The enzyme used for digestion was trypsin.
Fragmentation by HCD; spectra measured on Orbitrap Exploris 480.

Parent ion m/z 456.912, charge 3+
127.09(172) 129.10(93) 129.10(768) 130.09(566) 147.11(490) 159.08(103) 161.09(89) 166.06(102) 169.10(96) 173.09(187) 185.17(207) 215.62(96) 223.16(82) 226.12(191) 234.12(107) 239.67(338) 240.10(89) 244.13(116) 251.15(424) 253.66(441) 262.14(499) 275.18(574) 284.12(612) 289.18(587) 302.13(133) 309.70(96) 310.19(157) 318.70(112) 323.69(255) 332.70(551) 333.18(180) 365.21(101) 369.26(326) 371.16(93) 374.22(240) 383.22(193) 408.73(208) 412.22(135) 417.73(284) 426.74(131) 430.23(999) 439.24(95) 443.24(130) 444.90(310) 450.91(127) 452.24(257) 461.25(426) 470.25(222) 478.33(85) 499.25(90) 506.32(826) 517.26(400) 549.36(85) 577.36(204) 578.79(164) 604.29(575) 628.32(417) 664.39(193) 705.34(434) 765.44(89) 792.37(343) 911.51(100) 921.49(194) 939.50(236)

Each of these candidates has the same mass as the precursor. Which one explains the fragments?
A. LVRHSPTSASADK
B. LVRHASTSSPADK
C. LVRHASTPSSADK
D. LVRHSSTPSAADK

B

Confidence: confident, 99%
Fragment annotation: 430.23 = y4, 506.32 = b4, 129.10 = y1-H2O, 284.12 = int(PAD), 289.18 = b5²⁺, 604.29 = y6, 130.09 = y1-NH3, 332.70 = b6²⁺, 262.14 = y2, 147.11 = y1, 253.66 = b4²⁺, 705.34 = y7, 461.25 = b9-H2O²⁺, 628.32 = y12²⁺, 517.26 = y5, 792.37 = y8, 369.26 = b3, 417.73 = b8-H2O²⁺, 323.69 = b6-H2O²⁺, 374.22 = b7-H2O²⁺, 939.50 = b9, 470.25 = b9²⁺, 185.17 = a2, 577.36 = b5, 921.49 = b9-H2O, 383.22 = b7²⁺, 664.39 = b6, 333.18 = y3, 578.79 = y11²⁺, 412.22 = y4-H2O, 426.74 = b8²⁺, 450.91 = prec-H2O³⁺, 244.13 = y2-H2O, 159.08 = int(AS), 911.51 = a9, 215.62 = y4²⁺, 169.10 = int(PA), 371.16 = int(SPAD), 499.25 = y5-H2O, 765.44 = b7, 549.36 = a5, 478.33 = a4